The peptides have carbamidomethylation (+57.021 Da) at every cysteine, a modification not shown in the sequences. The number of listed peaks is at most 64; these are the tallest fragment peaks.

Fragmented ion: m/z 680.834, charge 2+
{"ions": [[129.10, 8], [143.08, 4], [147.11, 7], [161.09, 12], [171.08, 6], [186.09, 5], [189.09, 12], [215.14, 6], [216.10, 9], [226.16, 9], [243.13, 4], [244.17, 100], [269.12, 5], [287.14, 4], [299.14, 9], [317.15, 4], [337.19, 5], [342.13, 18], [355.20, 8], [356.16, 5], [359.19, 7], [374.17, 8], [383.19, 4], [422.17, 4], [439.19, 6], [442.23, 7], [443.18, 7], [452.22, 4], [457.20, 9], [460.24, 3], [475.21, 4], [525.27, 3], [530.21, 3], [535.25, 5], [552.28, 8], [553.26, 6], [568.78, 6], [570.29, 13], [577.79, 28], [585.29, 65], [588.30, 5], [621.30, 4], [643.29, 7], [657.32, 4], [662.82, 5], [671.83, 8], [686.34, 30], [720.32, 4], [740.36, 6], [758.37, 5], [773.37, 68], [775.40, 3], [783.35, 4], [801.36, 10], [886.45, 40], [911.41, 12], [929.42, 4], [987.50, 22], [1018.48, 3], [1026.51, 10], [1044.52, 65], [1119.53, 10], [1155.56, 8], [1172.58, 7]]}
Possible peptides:
1) TSQGTLSTPEDPK (confident, 99%)
Modifications: none
Molecular formula: C56H93N15O24
From protein: MKI67 FHA domain-interacting nucleolar phosphoprotein (Nifk, G3H134)
Position in protein: 197-209
Observed mass: 1359.653 Da
Order not shown by the fragments: T1-S2, P9-E10
Assigned peaks:
y2: 244.17
y7: 773.37
y5: 585.29
y10: 1044.52
y8: 886.45
y6: 686.34
y11-H2O^2+: 577.79
y9: 987.50
int. PED: 342.13
b6-H2O: 570.29
b2: 189.09
a2: 161.09
y10-H2O: 1026.51
b3-H2O: 299.14
y2-H2O: 226.16
int. SQ: 216.10
b5-H2O: 457.20
parent-H2O^2+: 671.83
y1-H2O: 129.10
y11-NH3: 1155.56
b4: 374.17
y3: 359.19
int. TPED: 443.18
y1: 147.11
y11: 1172.58
b2-H2O: 171.08
int. TL: 215.14
b8-H2O: 758.37
b6: 588.30
int. QG: 186.09
b4-H2O: 356.16
int. QGT-H2O: 269.12
b3: 317.15
b5: 475.21
b7-H2O: 657.32
int. QGT: 287.14
y12-H2O^2+: 621.30

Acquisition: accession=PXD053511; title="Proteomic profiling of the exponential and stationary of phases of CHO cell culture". The sample analysed here came from Cricetulus griseus. Experimental condition: strain: CHO-K1GS (non-antibody producing); material: cell pellet; medium: CD FortiCHO with 4 mM L-glutamine; treatment: cycloheximide before harvest; dose: 100 µg/ml for 5 min; time: 96 h (exponential phase). The protease here was trypsin. Fragmentation: HCD; instrument: Orbitrap Eclipse.